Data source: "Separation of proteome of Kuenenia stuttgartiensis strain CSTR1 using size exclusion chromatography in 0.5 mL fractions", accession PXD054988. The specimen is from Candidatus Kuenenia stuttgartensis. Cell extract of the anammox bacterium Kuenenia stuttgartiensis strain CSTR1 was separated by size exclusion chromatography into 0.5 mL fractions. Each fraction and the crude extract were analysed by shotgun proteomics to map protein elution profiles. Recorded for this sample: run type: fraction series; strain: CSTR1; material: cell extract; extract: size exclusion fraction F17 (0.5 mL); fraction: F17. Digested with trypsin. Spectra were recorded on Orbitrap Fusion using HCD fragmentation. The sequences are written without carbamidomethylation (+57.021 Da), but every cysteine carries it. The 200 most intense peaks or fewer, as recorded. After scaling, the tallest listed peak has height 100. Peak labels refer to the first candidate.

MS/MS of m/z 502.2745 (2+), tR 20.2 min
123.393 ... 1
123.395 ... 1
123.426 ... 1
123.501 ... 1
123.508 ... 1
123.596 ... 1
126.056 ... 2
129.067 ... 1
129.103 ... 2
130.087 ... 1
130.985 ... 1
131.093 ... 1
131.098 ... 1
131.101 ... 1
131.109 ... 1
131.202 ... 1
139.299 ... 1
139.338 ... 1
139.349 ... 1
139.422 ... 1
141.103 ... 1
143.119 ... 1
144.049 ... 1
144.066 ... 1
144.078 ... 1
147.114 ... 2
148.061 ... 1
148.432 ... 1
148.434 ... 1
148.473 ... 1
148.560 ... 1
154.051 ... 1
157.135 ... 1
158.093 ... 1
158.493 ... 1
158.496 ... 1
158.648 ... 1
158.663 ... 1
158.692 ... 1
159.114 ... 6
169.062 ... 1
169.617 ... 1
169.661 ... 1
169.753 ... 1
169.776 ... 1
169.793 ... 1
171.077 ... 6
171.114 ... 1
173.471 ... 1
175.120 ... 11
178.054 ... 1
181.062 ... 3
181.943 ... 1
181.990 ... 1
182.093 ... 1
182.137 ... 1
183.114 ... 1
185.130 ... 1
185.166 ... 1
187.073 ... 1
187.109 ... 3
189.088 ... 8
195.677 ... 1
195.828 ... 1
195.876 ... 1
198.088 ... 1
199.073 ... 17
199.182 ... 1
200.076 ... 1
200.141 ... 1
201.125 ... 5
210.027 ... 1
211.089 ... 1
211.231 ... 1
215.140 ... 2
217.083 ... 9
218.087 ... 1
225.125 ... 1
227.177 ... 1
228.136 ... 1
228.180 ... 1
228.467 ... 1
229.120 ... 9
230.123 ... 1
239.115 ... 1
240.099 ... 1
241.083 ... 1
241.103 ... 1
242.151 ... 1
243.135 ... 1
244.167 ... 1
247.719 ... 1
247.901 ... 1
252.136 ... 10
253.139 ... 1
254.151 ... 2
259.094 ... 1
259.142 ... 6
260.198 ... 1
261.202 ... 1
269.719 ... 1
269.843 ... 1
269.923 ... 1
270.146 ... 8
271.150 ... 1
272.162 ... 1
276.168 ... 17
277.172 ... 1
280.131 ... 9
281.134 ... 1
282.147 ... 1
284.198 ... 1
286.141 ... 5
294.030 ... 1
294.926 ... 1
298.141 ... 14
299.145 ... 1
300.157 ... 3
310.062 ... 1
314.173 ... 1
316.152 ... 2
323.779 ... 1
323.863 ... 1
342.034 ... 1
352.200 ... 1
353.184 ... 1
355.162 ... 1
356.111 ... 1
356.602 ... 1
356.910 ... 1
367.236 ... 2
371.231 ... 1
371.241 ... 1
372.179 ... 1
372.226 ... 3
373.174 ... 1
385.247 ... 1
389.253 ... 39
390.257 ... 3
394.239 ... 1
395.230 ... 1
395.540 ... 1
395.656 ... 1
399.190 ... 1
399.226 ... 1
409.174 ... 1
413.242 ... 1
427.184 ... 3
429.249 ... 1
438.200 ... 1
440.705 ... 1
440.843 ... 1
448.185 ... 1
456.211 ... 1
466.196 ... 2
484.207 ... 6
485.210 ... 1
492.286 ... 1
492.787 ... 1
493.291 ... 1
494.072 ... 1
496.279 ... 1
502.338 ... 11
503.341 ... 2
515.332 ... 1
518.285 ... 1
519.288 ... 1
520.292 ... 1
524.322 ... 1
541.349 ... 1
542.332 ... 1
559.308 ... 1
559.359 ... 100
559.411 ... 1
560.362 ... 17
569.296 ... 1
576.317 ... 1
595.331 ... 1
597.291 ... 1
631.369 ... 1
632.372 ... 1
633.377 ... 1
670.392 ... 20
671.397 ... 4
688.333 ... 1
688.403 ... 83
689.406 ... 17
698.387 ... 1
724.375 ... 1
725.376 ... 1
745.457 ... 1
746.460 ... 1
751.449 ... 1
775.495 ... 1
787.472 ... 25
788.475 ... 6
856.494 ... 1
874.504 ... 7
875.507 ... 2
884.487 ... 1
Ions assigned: 143.12 [GI-CO internal], 158.09 [y1-NH3], 159.11 [SV-CO internal], 169.06 [EG-H2O internal], 171.11 [GI internal], 175.12 [y1], 187.07 [EG internal], 187.11 [SV internal], 189.09 [a2], 199.07 [b2-H2O], 199.18 [II-CO internal], 200.08 [b2-H2O isotope], 201.13 [VE-CO internal], 215.14 [IT internal], 217.08 [b2], 218.09 [b2 isotope], 227.18 [II internal], 229.12 [VE internal], 230.12 [VE internal isotope], 259.14 [y2-NH3], 276.17 [y2], 277.17 [y2 isotope], 282.15 [EGI-H2O internal], 284.20 [GII internal], 286.14 [VEG internal], 298.14 [b3-H2O], 299.15 [b3-H2O isotope], 300.16 [EGI internal], 316.15 [b3], 371.24 [y3-H2O], 372.23 [y3-NH3], 373.17 [SVEG internal], 385.25 [GIIT internal], 389.25 [y3], 390.26 [y3 isotope], 394.24 [y7++], 399.23 [VEGI internal], 413.24 [EGII internal], 427.18 [b4-H2O], 484.21 [b5-H2O], 485.21 [b5-H2O isotope], 541.35 [y5-H2O], 542.33 [y5-NH3], 559.36 [y5], 560.36 [y5 isotope], 597.29 [b6-H2O], 670.39 [y6-H2O], 671.40 [y6-H2O isotope], 688.40 [y6], 689.41 [y6 isotope], 787.47 [y7], 788.48 [y7 isotope], 856.49 [y8-H2O], 874.50 [y8], 875.51 [y8 isotope]
Possible identities:
1. ESVEGIITR [firm]
Formula: C42H74N12O16
Calculated mass: 1002.5346 Da
Error: -0.1 ppm
Explained intensity: 77%
Species: Kuenenia stuttgartiensis
Measured neutral mass: 1002.534 Da
Residues the ladder does not order: G5-I6